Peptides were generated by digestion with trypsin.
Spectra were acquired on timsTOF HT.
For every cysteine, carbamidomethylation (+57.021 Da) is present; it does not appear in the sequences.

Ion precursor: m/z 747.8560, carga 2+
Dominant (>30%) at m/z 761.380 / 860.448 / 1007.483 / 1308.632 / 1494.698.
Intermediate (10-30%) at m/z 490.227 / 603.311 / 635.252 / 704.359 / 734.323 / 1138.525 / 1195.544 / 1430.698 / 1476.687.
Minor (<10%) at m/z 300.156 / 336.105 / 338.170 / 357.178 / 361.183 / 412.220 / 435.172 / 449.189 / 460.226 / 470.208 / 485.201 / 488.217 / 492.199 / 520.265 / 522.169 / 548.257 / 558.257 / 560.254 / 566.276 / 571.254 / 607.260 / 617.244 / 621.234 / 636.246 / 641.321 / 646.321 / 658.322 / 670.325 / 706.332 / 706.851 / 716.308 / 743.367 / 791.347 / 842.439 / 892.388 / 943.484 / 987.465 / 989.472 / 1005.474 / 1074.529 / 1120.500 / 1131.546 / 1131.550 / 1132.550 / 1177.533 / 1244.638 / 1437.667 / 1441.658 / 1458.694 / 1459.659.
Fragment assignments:
y3: 361.183
y4: 490.227
y5: 603.311
y6: 704.359
y7: 761.380
y8: 860.448
y9: 1007.483
y10: 1138.525
y11: 1195.544
y12: 1308.632
y13: 1437.667
b3: 300.156
b4: 357.178
b5: 488.217
b6: 635.252
b7: 734.323
b8: 791.347
b9: 892.388
b10: 1005.474
y7-18: 743.367
y8-18: 842.439
y9-64: 943.484
y9-18: 989.472
y10-64: 1074.529
y11-64: 1131.546
y11-18: 1177.533
y12-64: 1244.638
b5-18: 470.208
b6-64: 571.254
b6-18: 617.244
b7-64: 670.325
b7-18: 716.308
b10-18: 987.465
a5: 460.226
a6: 607.260
a7: 706.332
precursor: 1494.698
int GMM(+15.99): 336.105
int GMM(+15.99)V: 435.172
int LGMM(+15.99): 449.189
y11-64 isotope: 1132.550
Putative IDs:
#1 GELGMM(+15.99)VGTLEEGR [very strong, 99%]
Elemental formula: C60H103N17O23S2
Theoretical neutral mass: 1493.6854 Da
Explained intensity: 87%
Bonds covered: 11 of 13
From protein: Capsid and scaffold protein (A0A6M4B771)
Measured neutral mass: 1493.697 Da
Order not shown by the fragments: E12-R14